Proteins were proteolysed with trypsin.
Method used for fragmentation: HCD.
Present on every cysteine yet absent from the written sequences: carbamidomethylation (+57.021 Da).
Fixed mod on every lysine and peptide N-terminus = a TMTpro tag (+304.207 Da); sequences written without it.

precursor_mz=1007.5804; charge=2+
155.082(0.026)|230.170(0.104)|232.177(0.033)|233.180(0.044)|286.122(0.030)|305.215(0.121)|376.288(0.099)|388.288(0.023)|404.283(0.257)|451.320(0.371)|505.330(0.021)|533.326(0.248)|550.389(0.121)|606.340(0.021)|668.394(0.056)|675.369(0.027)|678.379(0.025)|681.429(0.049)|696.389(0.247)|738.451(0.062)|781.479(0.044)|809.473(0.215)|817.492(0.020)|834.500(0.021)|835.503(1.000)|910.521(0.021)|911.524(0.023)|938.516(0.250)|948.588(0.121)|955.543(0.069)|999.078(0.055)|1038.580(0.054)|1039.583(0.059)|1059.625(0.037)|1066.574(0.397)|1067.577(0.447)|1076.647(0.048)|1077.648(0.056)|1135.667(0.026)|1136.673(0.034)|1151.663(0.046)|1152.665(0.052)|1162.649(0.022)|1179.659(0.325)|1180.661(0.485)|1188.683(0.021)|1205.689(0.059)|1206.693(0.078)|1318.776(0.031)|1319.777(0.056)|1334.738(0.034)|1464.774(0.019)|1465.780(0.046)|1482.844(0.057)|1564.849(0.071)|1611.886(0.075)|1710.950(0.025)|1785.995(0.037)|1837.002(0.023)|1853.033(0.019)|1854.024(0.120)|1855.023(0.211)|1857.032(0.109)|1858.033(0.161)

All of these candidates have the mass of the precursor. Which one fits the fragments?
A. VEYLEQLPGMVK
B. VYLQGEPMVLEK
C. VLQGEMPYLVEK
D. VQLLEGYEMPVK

A fits best. Ion matches (b and y): 17 for A, 4 for B, 2 for C and 5 for D.

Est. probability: 99%
Assigned peaks: 155.082 (int(PG)) | 286.122 (int(PGM)) | 305.215 (tag ion) | 376.288 (a_1+) | 404.283 (b_1+) | 451.320 (y_1+) | 505.330 (a_2+) | 533.326 (b_2+) | 550.389 (y_2+) | 668.394 (a_3+) | 678.379 (b_3-H2O+) | 681.429 (y_3+) | 696.389 (b_3+) | 738.451 (y_4+) | 781.479 (a_4+) | 809.473 (b_4+) | 835.503 (y_5+) | 910.521 (a_5+) | 911.524 (a_5+ iso1) | 938.516 (b_5+) | 948.588 (y_6+) | 1038.580 (a_6+) | 1039.583 (a_6+ iso1) | 1059.625 (y_7-NH3+) | 1066.574 (b_6+) | 1067.577 (b_6+ iso1) | 1076.647 (y_7+) | 1077.648 (y_7+ iso1) | 1151.663 (a_7+) | 1152.665 (a_7+ iso1) | 1179.659 (b_7+) | 1205.689 (y_8+) | 1206.693 (y_8+ iso1) | 1318.776 (y_9+) | 1464.774 (b_10+)